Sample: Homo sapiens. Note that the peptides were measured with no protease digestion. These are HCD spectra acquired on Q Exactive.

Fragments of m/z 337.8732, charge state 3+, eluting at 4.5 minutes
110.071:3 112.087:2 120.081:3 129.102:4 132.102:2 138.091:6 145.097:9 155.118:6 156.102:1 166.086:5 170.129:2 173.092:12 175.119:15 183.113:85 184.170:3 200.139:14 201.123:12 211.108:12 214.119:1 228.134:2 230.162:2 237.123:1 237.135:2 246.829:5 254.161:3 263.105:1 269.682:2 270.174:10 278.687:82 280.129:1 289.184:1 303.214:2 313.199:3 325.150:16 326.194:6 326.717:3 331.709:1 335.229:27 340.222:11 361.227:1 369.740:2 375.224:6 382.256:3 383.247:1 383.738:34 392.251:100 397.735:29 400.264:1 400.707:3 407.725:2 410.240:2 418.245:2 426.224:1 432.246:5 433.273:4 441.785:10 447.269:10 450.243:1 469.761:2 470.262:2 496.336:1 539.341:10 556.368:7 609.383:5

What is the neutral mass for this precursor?
From (m/z − 1.00728) × 3 we get 1010.598 Da.

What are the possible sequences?
1. EVNIPRKR, 99%

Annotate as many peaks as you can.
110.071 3 ?
112.087 2 R-NH3 immonium
120.081 3 ?
129.102 4 ?
132.102 2 ?
138.091 6 ?
145.097 9 ?
155.118 6 ?
156.102 1 ?
166.086 5 ?
170.129 2 ?
173.092 12 ?
175.119 15 y1
183.113 85 ?
184.170 3 ?
200.139 14 int NI-CO
201.123 12 a2
211.108 12 b2-H2O
214.119 1 int VN
228.134 2 int NI
230.162 2 y3²⁺
237.123 1 ?
237.135 2 ?
246.829 5 ?
254.161 3 int PR
263.105 1 ?
269.682 2 ?
270.174 10 y4-NH3²⁺
278.687 82 y4²⁺
280.129 1 ?
289.184 1 ?
303.214 2 y2
313.199 3 ?
325.150 16 b3-H2O
326.194 6 ?
326.717 3 y5-NH3²⁺
331.709 1 ?
335.229 27 y5²⁺
340.222 11 ?
361.227 1 ?
369.740 2 ?
375.224 6 ?
382.256 3 int PRK
383.247 1 ?
383.738 34 y6-NH3²⁺
392.251 100 y6²⁺
397.735 29 ?
400.264 1 ?
400.707 3 ?
407.725 2 ?
410.240 2 ?
418.245 2 ?
426.224 1 ?
432.246 5 ?
433.273 4 y7-NH3²⁺
441.785 10 y7²⁺
447.269 10 ?
450.243 1 ?
469.761 2 ?
470.262 2 ?
496.336 1 ?
539.341 10 y4-NH3
556.368 7 y4
609.383 5 ?

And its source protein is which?
Protein pelota homolog (PELO, Q9BRX2), residues 164 to 171.

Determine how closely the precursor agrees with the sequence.
Since the calculated m/z is 337.8734, the error works out to -0.7 ppm.

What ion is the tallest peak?
The signal at m/z 392.251 corresponds to y6²⁺, namely the last 6 residues (NIPRKR), charge 2+.